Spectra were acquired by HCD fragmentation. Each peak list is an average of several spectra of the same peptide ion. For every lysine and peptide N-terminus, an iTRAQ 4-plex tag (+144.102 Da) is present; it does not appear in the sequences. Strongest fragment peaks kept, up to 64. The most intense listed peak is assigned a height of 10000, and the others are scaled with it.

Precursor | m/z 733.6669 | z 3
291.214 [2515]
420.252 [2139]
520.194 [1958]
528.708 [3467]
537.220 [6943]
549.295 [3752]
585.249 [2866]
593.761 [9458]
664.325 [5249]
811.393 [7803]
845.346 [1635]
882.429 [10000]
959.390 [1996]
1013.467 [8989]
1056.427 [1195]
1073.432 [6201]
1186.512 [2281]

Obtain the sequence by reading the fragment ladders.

Precursor m/z 733.6669, charge 3+, neutral mass 2197.979 Da.

y ladder, read from the C-terminal end, beginning with water plus a proton (19.018):
y1 291.214: +272.196 = K(+144.10)
y2 420.252: +129.038 = E
y3 549.295: +129.043 = E
y4 664.325: +115.030 = D
y5 811.393: +147.068 = F
y6 882.429: +71.036 = A
y7 1013.467: +131.038 = M
From the last y ion to the intact peptide (MH+): 1185.52 = a gap of unknown composition

Series: b; read from: N-terminus; start: a proton (1.007):
b 845.346: +844.339 = a gap of unknown composition
b 959.390: +114.044 = N
b 1073.432: +114.042 = N
b 1186.512: +113.080 = L/I

The steps fix [844.339]NNLMAFDEEK, where a mass stands for residues that they leave open. L is written for L/I.

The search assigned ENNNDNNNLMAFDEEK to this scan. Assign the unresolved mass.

844.339 Da is (itraq4)-ENNNDN, whose residues add up to 844.343.
Calculated mass 2197.979 Da; observed 2197.979 Da.

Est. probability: 99%
Peak assignments:
y6: 882.429
y7: 1013.467
y5: 811.393
b8: 1073.432
y4: 664.325
y3: 549.295
y1: 291.214
b9: 1186.512
y2: 420.252
b7: 959.390
b6: 845.346